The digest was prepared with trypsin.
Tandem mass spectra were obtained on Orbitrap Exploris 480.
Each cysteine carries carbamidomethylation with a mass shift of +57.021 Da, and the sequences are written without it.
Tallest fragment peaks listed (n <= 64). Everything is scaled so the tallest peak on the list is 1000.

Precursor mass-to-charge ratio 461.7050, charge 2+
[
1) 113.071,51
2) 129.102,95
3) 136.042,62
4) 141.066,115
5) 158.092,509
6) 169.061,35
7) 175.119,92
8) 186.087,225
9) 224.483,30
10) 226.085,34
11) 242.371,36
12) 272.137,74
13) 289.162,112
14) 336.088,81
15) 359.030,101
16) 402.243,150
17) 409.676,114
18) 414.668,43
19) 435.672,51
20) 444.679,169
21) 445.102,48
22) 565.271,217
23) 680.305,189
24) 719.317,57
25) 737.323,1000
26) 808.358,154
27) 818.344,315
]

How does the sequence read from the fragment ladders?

At charge 2+, a precursor m/z of 461.7050 gives a neutral mass of 921.395 Da.

y series from the C-terminal end, starting value H2O + H+ (19.018):
y1 175.119: +156.101 = R
y2 289.162: +114.043 = N
y3 402.243: +113.081 = L/I
y4 565.271: +163.028 = M(+31.99)
y5 680.305: +115.034 = D
y6 737.323: +57.018 = G
y7 808.358: +71.035 = A
Delta (MH+ - last y): 114.04 = N

Calculated mass 921.397 Da; matched peptide NAGDM[Dioxidation]INR. The ladders do not distinguish L from I.

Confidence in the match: probable, 90%
Assigned peaks:
  175.119 y1
  289.162 y2
  402.243 y3
  565.271 y4
  680.305 y5
  737.323 y6
  808.358 y7
  186.087 b2
  272.137 y2-17
  719.317 y6-18
  169.061 b2-17
  226.085 b3-17
  158.092 a2
  336.088 int. GDM[Dioxidation]